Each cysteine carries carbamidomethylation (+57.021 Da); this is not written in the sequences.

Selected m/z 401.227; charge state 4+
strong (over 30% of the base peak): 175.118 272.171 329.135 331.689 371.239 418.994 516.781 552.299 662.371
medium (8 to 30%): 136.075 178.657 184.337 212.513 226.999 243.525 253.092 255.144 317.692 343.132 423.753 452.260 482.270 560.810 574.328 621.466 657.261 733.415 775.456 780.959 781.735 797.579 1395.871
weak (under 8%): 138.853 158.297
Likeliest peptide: ATRVPHIAGEAQVPR 99%
PTMs: none
Molecular formula: C69H116N24O20
Explained intensity: 58%
Bonds covered: 9 of 14
Protein match: Sulfate ABC transporter, ATP-binding protein (cysA, A0R0W4)
Position in protein: 333-347
Observed mass: 1600.879 Da
Peak assignments: 272.171 is y2; 331.689 is b6^2+; 516.781 is b10^2+; 175.118 is y1; 371.239 is y3; 552.299 is b11^2+; 662.371 is b6; 452.260 is b9^2+; 482.270 is y4-17; 423.753 is b8^2+; 775.456 is b7; 255.144 is y2-17

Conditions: Source organism: Mycolicibacterium smegmatis. The sample: material: cells; genotype: wild type (untagged); time: stationary phase (24 h); medium: Middlebrook 7H9 with 0.2% glycerol and 0.05% Tween 80; extract: anti-FLAG immunoprecipitation eluate. Digested with trypsin. Instrument: Orbitrap Fusion Lumos (fragmentation by HCD).